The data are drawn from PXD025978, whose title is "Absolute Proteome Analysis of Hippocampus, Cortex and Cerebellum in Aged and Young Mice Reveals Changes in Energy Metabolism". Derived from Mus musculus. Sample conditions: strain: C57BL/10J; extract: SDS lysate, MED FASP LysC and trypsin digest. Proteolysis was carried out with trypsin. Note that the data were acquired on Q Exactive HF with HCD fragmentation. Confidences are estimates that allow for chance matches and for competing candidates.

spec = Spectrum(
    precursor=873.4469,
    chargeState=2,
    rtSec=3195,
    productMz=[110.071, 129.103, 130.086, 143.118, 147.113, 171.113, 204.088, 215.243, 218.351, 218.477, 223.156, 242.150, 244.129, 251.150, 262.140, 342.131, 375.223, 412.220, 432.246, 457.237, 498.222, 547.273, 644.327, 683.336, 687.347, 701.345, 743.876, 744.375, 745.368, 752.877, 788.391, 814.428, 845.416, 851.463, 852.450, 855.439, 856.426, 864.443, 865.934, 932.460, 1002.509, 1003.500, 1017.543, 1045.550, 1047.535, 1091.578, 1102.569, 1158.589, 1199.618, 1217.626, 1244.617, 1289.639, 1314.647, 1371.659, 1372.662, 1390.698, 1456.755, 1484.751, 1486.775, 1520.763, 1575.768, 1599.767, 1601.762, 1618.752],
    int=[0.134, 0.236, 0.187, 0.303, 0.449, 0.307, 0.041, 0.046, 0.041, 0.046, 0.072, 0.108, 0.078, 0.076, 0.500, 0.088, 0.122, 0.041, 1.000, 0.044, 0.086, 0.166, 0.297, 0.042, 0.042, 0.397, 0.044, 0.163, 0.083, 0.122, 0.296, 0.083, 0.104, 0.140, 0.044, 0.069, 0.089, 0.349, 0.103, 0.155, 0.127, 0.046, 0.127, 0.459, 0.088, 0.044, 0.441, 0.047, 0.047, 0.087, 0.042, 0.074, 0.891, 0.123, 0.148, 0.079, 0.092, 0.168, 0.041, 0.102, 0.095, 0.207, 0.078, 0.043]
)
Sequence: AVANTMRTSLGPN[Deamidated]GLDK
Confidence in the match: near certain
Modified residues: deamidation on N13
Elemental formula: C72H124N22O26S
Theoretical neutral mass: 1744.8778 Da
Explained intensity: 83%
Bonds covered: 14 of 16
Observed mass: 1744.879 Da
Peak annotations: 129.103 = y1-H2O, 130.086 = y1-NH3, 143.118 = a2, 147.113 = y1, 171.113 = b2, 242.150 = b3, 244.129 = y2-H2O, 262.140 = y2, 375.223 = y3, 432.246 = y4, 457.237 = b5, 498.222 = PN[Deamidated]GLD internal, 547.273 = y5, 644.327 = y6, 683.336 = y7-H2O, 687.347 = y13-NH3++, 701.345 = y7, 743.876 = y14-H2O++, 744.375 = b7, 752.877 = y14++, 788.391 = y15++, 814.428 = y8, 845.416 = b8, 864.443 = precursor-H2O++, 932.460 = b9, 1002.509 = y10, 1017.543 = a10, 1045.550 = b10, 1102.569 = b11, 1199.618 = b12, 1289.639 = y12, 1314.647 = b13, 1371.659 = b14, 1372.662 = b14 isotope, 1390.698 = y13, 1456.755 = a15, 1484.751 = b15, 1575.768 = y15, 1599.767 = b16